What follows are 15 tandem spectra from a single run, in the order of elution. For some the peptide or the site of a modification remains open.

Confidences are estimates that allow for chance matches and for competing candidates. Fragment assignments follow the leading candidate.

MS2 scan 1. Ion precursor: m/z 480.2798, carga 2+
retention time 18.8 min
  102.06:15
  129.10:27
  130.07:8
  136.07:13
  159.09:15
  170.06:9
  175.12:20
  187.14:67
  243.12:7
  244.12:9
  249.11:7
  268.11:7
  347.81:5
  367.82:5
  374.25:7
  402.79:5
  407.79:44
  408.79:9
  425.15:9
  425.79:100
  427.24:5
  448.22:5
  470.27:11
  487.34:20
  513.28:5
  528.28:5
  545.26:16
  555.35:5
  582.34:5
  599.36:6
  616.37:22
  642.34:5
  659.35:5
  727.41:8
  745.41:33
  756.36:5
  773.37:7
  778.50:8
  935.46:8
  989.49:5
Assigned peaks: 175.12 -> y1+ +R, 374.25 -> y3+ +KA, 487.34 -> y4+ +L, 616.37 -> y5+ +E, 745.41 -> y6+ +E, 727.41 -> y6-H2O+, 187.14 -> a2+
Sequences that fit: {"TLEELKAR": "99%"}
Theoretical neutral mass: 958.5447 Da
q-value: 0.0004
Protein's organism: Corynebacterium glutamicum
Measured neutral mass: 958.545 Da

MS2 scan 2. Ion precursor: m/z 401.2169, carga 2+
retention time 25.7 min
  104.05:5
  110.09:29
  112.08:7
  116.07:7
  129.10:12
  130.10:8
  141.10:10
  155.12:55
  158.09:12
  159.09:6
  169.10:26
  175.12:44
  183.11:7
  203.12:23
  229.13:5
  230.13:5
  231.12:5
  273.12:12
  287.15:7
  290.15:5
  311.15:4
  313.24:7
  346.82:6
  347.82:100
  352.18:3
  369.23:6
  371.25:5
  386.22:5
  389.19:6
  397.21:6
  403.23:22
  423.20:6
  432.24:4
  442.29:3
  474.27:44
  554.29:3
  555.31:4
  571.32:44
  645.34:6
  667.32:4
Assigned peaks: 175.12 -> y1+ +R, 290.15 -> y2+ +D, 403.23 -> y3+ +I, 474.27 -> y4+ +A, 571.32 -> y5+ +P, 231.12 -> b2+ +VM, 158.09 -> y1-NH3+, 273.12 -> y2-NH3+, 229.13 -> y4-NH3++, 554.29 -> y5-NH3+, 203.12 -> a2+, 397.21 -> internal PAID, 104.05 -> Imm-M
Sequences that fit: {"VMPAIDR": "99%"}
Theoretical neutral mass: 800.4215 Da
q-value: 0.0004
Protein's organism: Corynebacterium glutamicum
Measured neutral mass: 800.419 Da

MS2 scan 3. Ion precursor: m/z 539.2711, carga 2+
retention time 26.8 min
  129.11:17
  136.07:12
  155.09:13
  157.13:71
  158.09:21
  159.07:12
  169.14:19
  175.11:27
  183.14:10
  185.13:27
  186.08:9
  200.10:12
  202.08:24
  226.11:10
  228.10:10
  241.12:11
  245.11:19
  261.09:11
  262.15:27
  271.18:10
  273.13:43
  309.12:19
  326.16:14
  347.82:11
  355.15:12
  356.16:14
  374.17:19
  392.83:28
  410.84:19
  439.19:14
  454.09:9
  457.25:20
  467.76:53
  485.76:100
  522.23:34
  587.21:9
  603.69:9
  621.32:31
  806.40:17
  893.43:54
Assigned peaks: 262.15 -> y2+ +SR, 522.23 -> y4+ +ME, 893.43 -> y8+, 185.13 -> b2+ +AL, 457.25 -> b5+ +SNA, 374.17 -> y3-NH3+, 157.13 -> a2+
Sequences that fit: {"ALSNAVMESR": "90%"}
Theoretical neutral mass: 1076.5284 Da
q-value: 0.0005
Protein's organism: Corynebacterium glutamicum
Measured neutral mass: 1076.528 Da

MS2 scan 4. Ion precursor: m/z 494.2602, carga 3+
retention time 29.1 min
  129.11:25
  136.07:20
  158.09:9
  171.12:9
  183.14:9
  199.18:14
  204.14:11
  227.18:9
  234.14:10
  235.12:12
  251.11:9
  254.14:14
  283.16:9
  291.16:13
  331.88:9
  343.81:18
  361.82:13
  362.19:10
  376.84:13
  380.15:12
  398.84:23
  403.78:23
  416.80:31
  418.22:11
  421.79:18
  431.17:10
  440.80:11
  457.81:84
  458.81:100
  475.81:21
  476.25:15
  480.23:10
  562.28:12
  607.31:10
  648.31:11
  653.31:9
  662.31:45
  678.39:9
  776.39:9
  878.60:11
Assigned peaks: 234.14 -> y2+ +SK, 291.16 -> y3+ +G, 476.25 -> y5+ +NA, 662.31 -> y7+ +GE, 607.31 -> b5+
Sequences that fit: {"KTDYVVIGENAGSK": "90%"}
Theoretical neutral mass: 1479.7569 Da
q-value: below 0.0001
Protein's organism: Corynebacterium glutamicum
Measured neutral mass: 1479.759 Da

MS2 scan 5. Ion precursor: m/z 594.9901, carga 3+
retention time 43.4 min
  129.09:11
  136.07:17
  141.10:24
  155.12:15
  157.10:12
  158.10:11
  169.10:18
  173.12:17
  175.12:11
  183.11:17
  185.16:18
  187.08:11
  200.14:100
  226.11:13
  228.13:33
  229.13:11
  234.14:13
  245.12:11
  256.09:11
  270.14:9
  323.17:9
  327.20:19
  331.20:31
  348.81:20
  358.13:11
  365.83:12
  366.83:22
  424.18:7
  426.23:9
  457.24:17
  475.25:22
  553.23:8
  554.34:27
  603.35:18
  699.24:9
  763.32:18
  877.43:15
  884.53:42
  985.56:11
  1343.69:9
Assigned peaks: 234.14 -> y2+ +SK, 331.20 -> y3+ +P, 475.25 -> y5+ +GS, 603.35 -> y6+ +K, 884.53 -> y9+ +PAI, 985.56 -> y10+ +T, 1343.69 -> y14+, 228.13 -> b2+ +NL, 327.20 -> b3+ +V, 457.24 -> y5-H2O+, 229.13 -> y5-H2O++, 200.14 -> a2+, 169.10 -> internal PA
Sequences that fit: {"NLVIGEDGTPAIKGSPSK": "99%"}
Theoretical neutral mass: 1781.9523 Da
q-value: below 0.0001
Protein's organism: Corynebacterium glutamicum
Measured neutral mass: 1781.948 Da

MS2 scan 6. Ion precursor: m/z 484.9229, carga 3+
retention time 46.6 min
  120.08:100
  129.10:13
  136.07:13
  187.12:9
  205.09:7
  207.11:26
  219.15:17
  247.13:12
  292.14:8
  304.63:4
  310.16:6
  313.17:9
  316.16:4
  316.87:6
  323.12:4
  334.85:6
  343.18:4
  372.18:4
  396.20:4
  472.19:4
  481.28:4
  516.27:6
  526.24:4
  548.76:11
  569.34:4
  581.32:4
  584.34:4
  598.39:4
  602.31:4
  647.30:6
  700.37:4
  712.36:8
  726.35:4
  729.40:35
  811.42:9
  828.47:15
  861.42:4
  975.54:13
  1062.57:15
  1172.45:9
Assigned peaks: 516.27 -> y5+, 729.40 -> y7+ +GR, 828.47 -> y8+ +V, 975.54 -> y9+ +F, 1062.57 -> y10+ +S, 581.32 -> y11++ +V, 712.36 -> y7-NH3+, 120.08 -> Imm-F
Sequences that fit: {"SGFVSFVGRPNTGK": "90%"}
Theoretical neutral mass: 1451.7521 Da
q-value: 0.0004
Protein's organism: Corynebacterium glutamicum
Measured neutral mass: 1451.747 Da

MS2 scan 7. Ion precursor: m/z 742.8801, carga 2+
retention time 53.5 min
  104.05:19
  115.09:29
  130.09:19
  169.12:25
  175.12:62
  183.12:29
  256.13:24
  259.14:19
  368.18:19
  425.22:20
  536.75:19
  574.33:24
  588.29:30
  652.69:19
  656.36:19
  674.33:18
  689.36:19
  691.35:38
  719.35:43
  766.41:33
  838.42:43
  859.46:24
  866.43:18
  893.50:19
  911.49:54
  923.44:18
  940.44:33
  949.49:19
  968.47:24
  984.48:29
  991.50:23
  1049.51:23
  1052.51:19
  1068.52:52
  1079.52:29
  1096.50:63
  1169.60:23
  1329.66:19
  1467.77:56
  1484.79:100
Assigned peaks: 175.12 -> y1+ +R, 766.41 -> y6+, 984.48 -> y8+ +SM, 719.35 -> b7+, 866.43 -> b8+ +F, 1096.50 -> b10+ +TE, 259.14 -> y2-NH3+, 691.35 -> a7+, 838.42 -> a8+, 1068.52 -> a10+, 104.05 -> Imm-M
Sequences that fit: {"RASSVSMFTEITR": "90%"}
Theoretical neutral mass: 1483.7453 Da
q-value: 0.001
Protein's organism: Corynebacterium glutamicum
Measured neutral mass: 1483.746 Da

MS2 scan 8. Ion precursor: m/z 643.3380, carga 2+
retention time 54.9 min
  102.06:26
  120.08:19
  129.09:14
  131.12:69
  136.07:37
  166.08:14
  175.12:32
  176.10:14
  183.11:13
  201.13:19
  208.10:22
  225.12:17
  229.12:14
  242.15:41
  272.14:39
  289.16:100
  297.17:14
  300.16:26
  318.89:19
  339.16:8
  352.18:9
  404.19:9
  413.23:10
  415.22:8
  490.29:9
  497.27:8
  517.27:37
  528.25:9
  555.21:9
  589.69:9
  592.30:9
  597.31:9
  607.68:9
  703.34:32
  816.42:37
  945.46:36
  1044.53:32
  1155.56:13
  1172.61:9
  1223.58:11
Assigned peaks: 175.12 -> y1+ +R, 289.16 -> y2+ +N, 404.19 -> y3+ +D, 517.27 -> y4+ +I, 703.34 -> y6+ +AD, 352.18 -> y6++, 816.42 -> y7+ +I, 945.46 -> y8+ +E, 1044.53 -> y9+ +V, 1172.61 -> y10+ +Q, 242.15 -> b2+ +IQ, 272.14 -> y2-NH3+, 1155.56 -> y10-NH3+, 225.12 -> b2-NH3+, 300.16 -> internal IAD
Sequences that fit: {"IQVEIADIDNR": "99%"}
Theoretical neutral mass: 1284.6674 Da
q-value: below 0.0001
Protein's organism: Corynebacterium glutamicum
Measured neutral mass: 1284.661 Da

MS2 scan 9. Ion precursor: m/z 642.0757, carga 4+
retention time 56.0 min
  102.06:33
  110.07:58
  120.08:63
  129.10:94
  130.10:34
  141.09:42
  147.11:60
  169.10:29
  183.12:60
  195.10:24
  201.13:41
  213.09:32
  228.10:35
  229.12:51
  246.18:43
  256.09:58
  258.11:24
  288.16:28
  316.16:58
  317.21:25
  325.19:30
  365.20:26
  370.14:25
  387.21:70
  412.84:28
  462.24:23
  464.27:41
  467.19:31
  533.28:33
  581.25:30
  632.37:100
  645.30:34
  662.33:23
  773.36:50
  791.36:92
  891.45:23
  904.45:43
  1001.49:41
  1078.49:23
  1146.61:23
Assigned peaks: 147.11 -> y1+ +K, 246.18 -> y2+ +V, 632.37 -> y6+, 1146.61 -> y10+, 229.12 -> b2+ +ID, 645.30 -> b17+++, 129.10 -> y1-H2O+, 1001.49 -> y9-NH3+, 201.13 -> a2+, 316.16 -> internal PAF, 325.19 -> internal PLN, 467.19 -> internal HAEE, 533.28 -> internal PLNHA, 102.06 -> Imm-E, 110.07 -> Imm-H, 120.08 -> Imm-F
Sequences that fit: {"IDGTEPLNHAEEIKQEEPAFAVK": "60%"}
Measured neutral mass: 2564.274 Da

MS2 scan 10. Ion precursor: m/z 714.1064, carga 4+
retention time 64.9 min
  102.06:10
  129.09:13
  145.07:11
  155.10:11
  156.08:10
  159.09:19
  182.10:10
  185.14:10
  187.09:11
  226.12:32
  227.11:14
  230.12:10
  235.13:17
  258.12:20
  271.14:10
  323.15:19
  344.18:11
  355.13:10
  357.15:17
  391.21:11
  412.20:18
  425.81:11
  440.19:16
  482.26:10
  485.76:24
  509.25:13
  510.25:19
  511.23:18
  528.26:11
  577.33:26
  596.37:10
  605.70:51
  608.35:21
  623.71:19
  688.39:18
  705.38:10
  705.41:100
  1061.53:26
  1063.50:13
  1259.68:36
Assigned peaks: 608.35 -> y5+, 705.41 -> y6+ +P, 1061.53 -> y10+, 271.14 -> b3+ +QAA, 528.26 -> b5+ +WA, 688.39 -> y6-NH3+, 440.19 -> b4-NH3+, 510.25 -> b5-H2O+, 511.23 -> b5-NH3+, 412.20 -> internal PQW, 159.09 -> Imm-W
Sequences that fit: {"QAAWALSGEATPPQWPTPGSDPHRAPK": "60%"}
Measured neutral mass: 2852.396 Da

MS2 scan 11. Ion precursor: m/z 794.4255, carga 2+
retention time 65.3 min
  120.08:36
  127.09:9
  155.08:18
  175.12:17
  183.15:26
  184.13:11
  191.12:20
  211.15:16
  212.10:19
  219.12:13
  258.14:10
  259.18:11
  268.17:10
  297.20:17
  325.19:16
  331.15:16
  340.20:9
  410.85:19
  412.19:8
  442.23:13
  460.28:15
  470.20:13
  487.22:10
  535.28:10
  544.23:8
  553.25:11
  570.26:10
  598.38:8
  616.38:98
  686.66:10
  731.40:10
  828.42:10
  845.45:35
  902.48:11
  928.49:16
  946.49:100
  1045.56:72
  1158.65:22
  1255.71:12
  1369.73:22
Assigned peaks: 175.12 -> y1+ +R, 616.38 -> y6+, 731.40 -> y7+ +D, 845.45 -> y8+ +N, 946.49 -> y9+ +T, 1045.56 -> y10+ +V, 1158.65 -> y11+ +L, 1255.71 -> y12+ +P, 1369.73 -> y14+ +GG, 219.12 -> b2+ +AF, 828.42 -> y8-NH3+, 928.49 -> y9-H2O+, 412.19 -> b5-H2O+, 191.12 -> a2+, 127.09 -> internal GP-CO, 155.08 -> internal GP, 212.10 -> internal GGP, 268.17 -> internal GPL, 120.08 -> Imm-F
Sequences that fit: {"AFGGPLVTNDGVTIAR": "99%"}
Theoretical neutral mass: 1586.8417 Da
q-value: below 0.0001
Protein's organism: Corynebacterium glutamicum
Measured neutral mass: 1586.836 Da

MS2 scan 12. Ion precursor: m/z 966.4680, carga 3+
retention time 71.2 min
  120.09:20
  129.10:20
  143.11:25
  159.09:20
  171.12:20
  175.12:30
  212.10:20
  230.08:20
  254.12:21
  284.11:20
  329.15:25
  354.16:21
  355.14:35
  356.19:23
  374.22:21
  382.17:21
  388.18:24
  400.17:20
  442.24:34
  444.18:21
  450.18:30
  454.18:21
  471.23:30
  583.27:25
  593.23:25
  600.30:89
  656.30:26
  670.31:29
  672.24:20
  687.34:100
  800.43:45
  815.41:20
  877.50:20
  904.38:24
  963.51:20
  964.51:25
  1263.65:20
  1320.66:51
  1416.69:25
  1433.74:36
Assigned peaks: 175.12 -> y1+ +R, 374.22 -> y3+ +QA, 600.30 -> y5+ +PE, 687.34 -> y6+ +S, 800.43 -> y7+ +L, 963.51 -> y8+ +Y, 1263.65 -> y11+ +TAQ, 1320.66 -> y12+ +G, 1433.74 -> y13+ +I, 670.31 -> y6-NH3+, 1416.69 -> y13-NH3+, 382.17 -> b4-H2O+, 230.08 -> internal ND
Sequences that fit: {"AVNDSTSAMTQTSAVIGTAQYLSPEQAR": "90%"}
Theoretical neutral mass: 2896.3873 Da
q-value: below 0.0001
Protein's organism: Corynebacterium glutamicum
Measured neutral mass: 2896.382 Da

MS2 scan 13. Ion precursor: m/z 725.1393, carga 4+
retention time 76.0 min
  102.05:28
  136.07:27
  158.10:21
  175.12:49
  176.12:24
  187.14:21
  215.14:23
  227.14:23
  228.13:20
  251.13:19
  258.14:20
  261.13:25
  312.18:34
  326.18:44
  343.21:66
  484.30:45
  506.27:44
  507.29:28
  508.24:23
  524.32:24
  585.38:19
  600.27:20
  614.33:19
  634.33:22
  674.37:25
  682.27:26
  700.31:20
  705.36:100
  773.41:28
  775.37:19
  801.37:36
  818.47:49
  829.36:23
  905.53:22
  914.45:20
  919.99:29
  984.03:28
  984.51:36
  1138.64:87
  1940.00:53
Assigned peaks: 175.12 -> y1+ +R, 343.21 -> y3+ +PA, 506.27 -> y4+ +Y, 634.33 -> y5+ +Q, 705.36 -> y6+ +A, 215.14 -> b2+ +LT, 1138.64 -> b10+, 326.18 -> y3-NH3+, 187.14 -> a2+, 102.05 -> Imm-E, 136.07 -> Imm-Y
Sequences that fit: {"LTLREPITVDEREGVEEILAQYPAR": "90%"}
Theoretical neutral mass: 2896.5294 Da
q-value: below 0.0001
Protein's organism: Corynebacterium glutamicum
Measured neutral mass: 2896.528 Da

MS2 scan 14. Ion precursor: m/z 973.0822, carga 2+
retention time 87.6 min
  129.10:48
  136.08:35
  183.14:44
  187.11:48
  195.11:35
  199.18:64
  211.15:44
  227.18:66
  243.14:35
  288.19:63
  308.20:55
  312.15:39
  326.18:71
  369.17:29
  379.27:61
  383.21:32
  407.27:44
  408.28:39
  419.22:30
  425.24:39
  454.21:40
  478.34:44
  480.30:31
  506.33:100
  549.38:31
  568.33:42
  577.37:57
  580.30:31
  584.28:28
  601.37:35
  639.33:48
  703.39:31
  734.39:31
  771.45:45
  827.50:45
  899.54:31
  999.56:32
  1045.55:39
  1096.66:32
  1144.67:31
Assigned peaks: 1096.66 -> y10+, 227.18 -> b2+ +IL, 425.24 -> b4-H2O+, 199.18 -> a2+
Sequences that fit: {"ILESVPPIVVAPEVLELK": "60%"}
Measured neutral mass: 1944.150 Da

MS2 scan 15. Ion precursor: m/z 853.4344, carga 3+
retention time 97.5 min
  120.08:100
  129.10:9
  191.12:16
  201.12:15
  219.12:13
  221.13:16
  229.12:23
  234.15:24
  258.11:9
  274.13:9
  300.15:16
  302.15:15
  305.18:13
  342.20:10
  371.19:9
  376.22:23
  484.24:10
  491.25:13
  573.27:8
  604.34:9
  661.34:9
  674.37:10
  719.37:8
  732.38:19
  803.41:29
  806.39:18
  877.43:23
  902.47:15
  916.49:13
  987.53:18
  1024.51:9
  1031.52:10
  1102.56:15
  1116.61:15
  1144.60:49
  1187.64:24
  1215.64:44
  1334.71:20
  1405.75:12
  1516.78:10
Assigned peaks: 234.15 -> y2+ +SK, 305.18 -> y3+ +A, 376.22 -> y4+ +A, 491.25 -> y5+ +D, 604.34 -> y6+ +L, 719.37 -> y7+ +D, 806.39 -> y8+ +S, 877.43 -> y9+ +A, 1024.51 -> y10+ +F, 229.12 -> b2+ +LD, 342.20 -> b3+ +L, 902.47 -> b8+, 1144.60 -> b10+ +LE, 1215.64 -> b11+ +A, 1516.78 -> b14-H2O+, 201.12 -> a2+, 1116.61 -> a10+, 1187.64 -> a11+, 191.12 -> internal AF-CO, 219.12 -> internal AF, 258.11 -> internal DAA, 120.08 -> Imm-F
Sequences that fit: {"LDLAAFRDLEAFATFASDLDAASK": "99%"}
Theoretical neutral mass: 2557.2700 Da
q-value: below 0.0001
Protein's organism: Corynebacterium glutamicum
Measured neutral mass: 2557.281 Da

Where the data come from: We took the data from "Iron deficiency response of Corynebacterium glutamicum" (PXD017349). Taxonomy: Corynebacterium glutamicum ATCC 13032. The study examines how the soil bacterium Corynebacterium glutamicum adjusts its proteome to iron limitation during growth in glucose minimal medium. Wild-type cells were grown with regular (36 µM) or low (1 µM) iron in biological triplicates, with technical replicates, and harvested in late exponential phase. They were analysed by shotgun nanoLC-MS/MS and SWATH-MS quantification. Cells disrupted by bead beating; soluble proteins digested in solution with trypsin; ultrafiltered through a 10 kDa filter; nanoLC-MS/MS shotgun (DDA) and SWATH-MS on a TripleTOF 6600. Sample conditions: strain: ATCC 13032; genotype: wild type; material: cells; medium: glucose minimal medium; time: late exponential phase; treatment: regular iron; dose: 36 µM iron. Proteins were digested with trypsin. Acquired on TripleTOF 6600.